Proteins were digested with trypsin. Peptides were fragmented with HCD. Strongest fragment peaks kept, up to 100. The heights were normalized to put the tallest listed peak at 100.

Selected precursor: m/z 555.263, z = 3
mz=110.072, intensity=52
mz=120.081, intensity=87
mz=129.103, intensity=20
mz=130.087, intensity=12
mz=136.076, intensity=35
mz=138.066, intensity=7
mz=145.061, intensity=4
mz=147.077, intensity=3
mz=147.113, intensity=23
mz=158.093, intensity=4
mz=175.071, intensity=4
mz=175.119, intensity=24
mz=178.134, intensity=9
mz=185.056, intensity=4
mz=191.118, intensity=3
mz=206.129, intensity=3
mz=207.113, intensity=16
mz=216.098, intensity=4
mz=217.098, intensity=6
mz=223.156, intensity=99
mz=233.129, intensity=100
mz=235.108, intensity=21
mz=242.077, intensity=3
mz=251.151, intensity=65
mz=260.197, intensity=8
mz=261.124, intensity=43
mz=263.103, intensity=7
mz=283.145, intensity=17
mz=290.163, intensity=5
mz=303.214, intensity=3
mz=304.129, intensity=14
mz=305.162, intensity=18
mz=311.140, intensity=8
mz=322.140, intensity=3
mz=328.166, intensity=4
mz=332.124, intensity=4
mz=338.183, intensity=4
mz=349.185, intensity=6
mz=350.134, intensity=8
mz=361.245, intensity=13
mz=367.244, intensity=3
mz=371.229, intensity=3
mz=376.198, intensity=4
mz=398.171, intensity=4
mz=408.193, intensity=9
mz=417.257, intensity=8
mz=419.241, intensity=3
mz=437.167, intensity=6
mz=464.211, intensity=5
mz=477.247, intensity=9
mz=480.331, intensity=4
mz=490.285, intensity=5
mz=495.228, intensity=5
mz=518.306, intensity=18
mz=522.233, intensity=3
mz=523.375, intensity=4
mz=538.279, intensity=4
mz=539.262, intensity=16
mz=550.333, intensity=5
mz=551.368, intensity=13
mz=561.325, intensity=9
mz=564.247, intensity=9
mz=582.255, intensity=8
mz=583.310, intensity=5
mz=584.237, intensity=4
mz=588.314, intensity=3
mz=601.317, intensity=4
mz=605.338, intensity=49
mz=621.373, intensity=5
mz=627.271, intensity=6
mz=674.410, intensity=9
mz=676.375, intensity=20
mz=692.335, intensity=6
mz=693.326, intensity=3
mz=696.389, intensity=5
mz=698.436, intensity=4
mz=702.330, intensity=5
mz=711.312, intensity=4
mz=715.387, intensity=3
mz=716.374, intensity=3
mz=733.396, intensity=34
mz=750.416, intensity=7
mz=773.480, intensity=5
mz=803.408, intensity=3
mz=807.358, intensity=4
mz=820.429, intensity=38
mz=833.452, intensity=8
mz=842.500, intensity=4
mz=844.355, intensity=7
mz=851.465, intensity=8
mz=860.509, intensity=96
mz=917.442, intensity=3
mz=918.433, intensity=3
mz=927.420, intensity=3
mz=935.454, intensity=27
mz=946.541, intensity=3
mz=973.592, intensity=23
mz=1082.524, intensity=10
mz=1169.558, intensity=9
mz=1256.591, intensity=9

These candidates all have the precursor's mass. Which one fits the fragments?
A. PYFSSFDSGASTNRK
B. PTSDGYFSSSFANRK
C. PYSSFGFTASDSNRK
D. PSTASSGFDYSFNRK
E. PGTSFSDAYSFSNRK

Choice A (PYFSSFDSGASTNRK).

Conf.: very high, 99%
Fragment ions: a2 233.129 | imm F 120.081 | y5 605.338 | b2 261.124 | y8 820.429 | imm Y 136.076 | y7 733.396 | y9 935.454 | y1 147.113 | int. FS 235.108 | y6 676.375 | y1-H2O 129.103 | y4 518.306 | int. YF-CO 283.145 | int. FS-CO 207.113 | int. FSS-H2O 304.129 | y1-NH3 130.087 | y10 1082.524 | y11 1169.558 | y12 1256.591 | b5-H2O 564.247 | b3 408.193 | int. YF 311.140 | int. SFD 350.134 | y3 417.257 | b5 582.255 | int. FD 263.103 | b7 844.355 | int. FS-H2O 217.098 | int. SSFD 437.167 | y13++ 702.330 | b4 495.228 | int. SG 145.061 | int. SS 175.071 | int. SFD-H2O 332.124 | int. TN 216.098 | b6-H2O 711.312 | int. YFS 398.171 | int. FSS 322.140 | y9-NH3 918.433 | y5-NH3 588.314 | y9-H2O 917.442 | y8-NH3 803.408 | y7-H2O 715.387 | y2 303.214 | int. SS-CO 147.077 | y13-H2O++ 693.326 | y7-NH3 716.374